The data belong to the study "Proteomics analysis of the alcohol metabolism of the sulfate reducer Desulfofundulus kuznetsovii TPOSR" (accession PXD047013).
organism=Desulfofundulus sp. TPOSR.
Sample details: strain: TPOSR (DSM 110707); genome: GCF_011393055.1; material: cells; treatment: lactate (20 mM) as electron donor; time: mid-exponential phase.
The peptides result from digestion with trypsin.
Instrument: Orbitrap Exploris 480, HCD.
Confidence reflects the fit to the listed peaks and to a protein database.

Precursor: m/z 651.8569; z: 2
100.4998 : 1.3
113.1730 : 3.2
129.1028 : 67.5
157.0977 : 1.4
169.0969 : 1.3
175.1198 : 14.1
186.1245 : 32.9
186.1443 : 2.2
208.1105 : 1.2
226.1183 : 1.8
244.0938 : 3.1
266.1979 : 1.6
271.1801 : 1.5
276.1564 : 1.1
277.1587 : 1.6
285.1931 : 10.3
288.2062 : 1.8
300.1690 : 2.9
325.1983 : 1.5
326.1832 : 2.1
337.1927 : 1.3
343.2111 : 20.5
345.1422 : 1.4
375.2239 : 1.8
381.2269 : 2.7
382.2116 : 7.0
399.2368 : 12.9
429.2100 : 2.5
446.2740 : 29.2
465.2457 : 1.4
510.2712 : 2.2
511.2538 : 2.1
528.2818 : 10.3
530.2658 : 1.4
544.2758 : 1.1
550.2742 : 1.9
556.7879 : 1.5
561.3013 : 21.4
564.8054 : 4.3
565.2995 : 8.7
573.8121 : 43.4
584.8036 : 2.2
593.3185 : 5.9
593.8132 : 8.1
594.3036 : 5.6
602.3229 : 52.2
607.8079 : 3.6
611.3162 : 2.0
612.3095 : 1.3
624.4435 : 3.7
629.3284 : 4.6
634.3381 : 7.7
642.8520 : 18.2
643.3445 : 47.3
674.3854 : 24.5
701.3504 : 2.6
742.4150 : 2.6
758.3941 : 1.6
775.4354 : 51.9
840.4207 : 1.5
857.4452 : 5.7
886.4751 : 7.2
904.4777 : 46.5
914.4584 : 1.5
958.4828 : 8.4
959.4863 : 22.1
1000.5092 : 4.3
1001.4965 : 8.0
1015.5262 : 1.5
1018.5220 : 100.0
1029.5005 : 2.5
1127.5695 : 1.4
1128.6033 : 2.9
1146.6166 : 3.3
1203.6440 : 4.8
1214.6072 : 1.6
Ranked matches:
1) VGKNETLDSALR | 99%
Modified residues: none; Precursor mass error: +4.1 ppm; Precursor neutral mass: 1301.699 Da; Residues whose order the peaks leave open: S9-A10
Ions assigned:
m/z 129.1028: a(2)+
m/z 157.0977: b(2)+
m/z 175.1198: y(1)+
m/z 186.1245: int. GK
m/z 244.0938: int. NE
m/z 271.1801: y(2)-NH3+
m/z 285.1931: b(3)+
m/z 288.2062: y(2)+
m/z 300.1690: int. GKN
m/z 345.1422: int. NET
m/z 381.2269: b(4)-H2O+
m/z 382.2116: b(4)-NH3+
m/z 399.2368: b(4)+
m/z 429.2100: int. GKNE
m/z 446.2740: y(4)+
m/z 510.2712: b(5)-H2O+
m/z 511.2538: b(5)-NH3+
m/z 528.2818: b(5)+
m/z 544.2758: y(5)-NH3+
m/z 561.3013: y(5)+
m/z 564.8054: b(11)++
m/z 565.2995: y(10)-NH3++
m/z 573.8121: y(10)++
m/z 593.3185: y(11)-H2O++
m/z 593.8132: y(11)-NH3++
m/z 602.3229: y(11)++
m/z 611.3162: b(6)-H2O+
m/z 629.3284: b(6)+
m/z 642.8520: parent-H2O++
m/z 643.3445: parent-NH3++
m/z 674.3854: y(6)+
m/z 742.4150: b(7)+
m/z 775.4354: y(7)+
m/z 840.4207: b(8)-NH3+
m/z 857.4452: b(8)+
m/z 886.4751: y(8)-H2O+
m/z 904.4777: y(8)+
m/z 1000.5092: y(9)-H2O+
m/z 1001.4965: y(9)-NH3+
m/z 1018.5220: y(9)+
m/z 1128.6033: b(11)+
m/z 1146.6166: y(10)+
m/z 1203.6440: y(11)+